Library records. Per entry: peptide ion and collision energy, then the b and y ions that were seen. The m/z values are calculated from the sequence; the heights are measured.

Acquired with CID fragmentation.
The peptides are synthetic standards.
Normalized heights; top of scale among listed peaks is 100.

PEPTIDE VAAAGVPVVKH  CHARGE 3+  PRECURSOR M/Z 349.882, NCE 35
156.077 2 y1
171.113 19 b2
242.150 3 b3
290.184 15 y5 2+
313.187 2 b4
368.229 10 y7 2+
370.208 2 b5
403.748 14 y8 2+
439.266 100 y9 2+
469.277 2 b6
474.785 27 y10 2+
579.361 9 y5

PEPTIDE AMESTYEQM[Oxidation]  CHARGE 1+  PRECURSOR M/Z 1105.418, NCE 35
332.127 2 b3
419.159 1 b4
423.154 10 y3
520.207 4 b5
586.218 37 y4
683.271 26 b6
687.265 18 y5
774.297 32 y6
812.313 45 b7
903.340 33 y7
940.372 100 b8
1034.380 3 y8

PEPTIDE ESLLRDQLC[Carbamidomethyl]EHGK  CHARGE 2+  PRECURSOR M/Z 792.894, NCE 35
330.166 1 b3
341.193 12 y3
436.208 1 y7 2+
443.250 1 b4
470.236 6 y4
558.279 3 b9 2+
571.772 3 y9 2+
599.351 12 b5
622.801 4 b10 2+
628.314 8 y10 2+
630.266 16 y5
684.856 4 y11 2+
691.330 29 b11 2+
714.378 29 b6
719.841 58 b12 2+
728.372 100 y12 2+
743.350 6 y6
842.437 4 b7
871.409 10 y7
955.521 17 b8
986.436 8 y8
1115.551 13 b9
1142.537 3 y9
1244.594 42 b10
1381.653 9 b11

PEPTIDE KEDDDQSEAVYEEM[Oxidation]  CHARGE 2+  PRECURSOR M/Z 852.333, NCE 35
295.096 8 y2
424.138 5 y3
488.199 2 b4
587.202 59 y4
603.226 5 b5
686.270 16 y5
705.289 3 b12 2+
731.284 9 b6
757.307 18 y6
769.810 29 b13 2+
818.316 14 b7
886.350 4 y7
947.359 22 b8
973.382 7 y8
1018.396 21 b9
1101.440 4 y9
1117.464 100 b10
1216.467 1 y10
1280.528 28 b11
1409.570 15 b12
1446.521 1 y12
1538.613 8 b13

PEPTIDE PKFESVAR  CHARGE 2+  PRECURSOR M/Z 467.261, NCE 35
175.119 30 y1
246.156 100 y2
345.224 85 y3
589.298 40 b5
688.366 35 b6
759.404 20 b7

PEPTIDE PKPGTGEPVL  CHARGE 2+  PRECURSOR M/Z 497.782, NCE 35
226.155 51 b2
231.170 3 y2
323.208 1 b3
328.223 25 y3
382.701 23 b8 2+
432.235 54 b9 2+
457.266 2 y4
481.277 3 b5
538.298 2 b6
667.341 42 b7
764.394 3 b8
769.409 100 y8
863.462 20 b9
897.504 2 y9

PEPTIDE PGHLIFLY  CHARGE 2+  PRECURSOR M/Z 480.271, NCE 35
182.081 35 y1
292.140 6 b3
295.165 41 y2
333.192 12 b6 2+
389.734 70 b7 2+
405.224 31 b4
431.745 2 y7 2+
442.234 50 y3
518.309 100 b5
555.318 13 y4
665.377 58 b6
668.402 2 y5
778.461 79 b7

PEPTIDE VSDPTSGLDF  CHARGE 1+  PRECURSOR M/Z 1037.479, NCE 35
394.197 2 y3
500.235 6 b5
538.251 6 y5
587.267 10 b6
639.298 2 y6
644.289 10 b7
736.351 62 y7
757.373 100 b8
851.378 27 y8
872.400 98 b9
938.410 3 y9